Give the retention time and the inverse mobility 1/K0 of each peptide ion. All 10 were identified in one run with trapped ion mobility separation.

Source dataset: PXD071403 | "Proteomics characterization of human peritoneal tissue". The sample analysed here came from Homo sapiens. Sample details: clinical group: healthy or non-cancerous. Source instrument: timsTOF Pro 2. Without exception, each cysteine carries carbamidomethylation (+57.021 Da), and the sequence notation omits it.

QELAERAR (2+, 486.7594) RT 9.9 min; 1/K0 = 0.810
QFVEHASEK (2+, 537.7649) RT 15.1 min; 1/K0 = 0.862
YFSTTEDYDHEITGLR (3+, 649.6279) RT 23.4 min; 1/K0 = 0.880
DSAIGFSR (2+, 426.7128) RT 12.9 min; 1/K0 = 0.769
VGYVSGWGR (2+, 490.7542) RT 17.6 min; 1/K0 = 0.800
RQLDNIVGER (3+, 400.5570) RT 11.2 min; 1/K0 = 0.706
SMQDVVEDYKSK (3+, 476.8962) RT 15.5 min; 1/K0 = 0.759
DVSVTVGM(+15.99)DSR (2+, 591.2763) RT 11.0 min; 1/K0 = 0.891
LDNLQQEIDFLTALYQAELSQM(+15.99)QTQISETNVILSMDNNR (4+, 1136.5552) RT 42.0 min; 1/K0 = 1.044
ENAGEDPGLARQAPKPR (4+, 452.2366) RT 7.7 min; 1/K0 = 0.773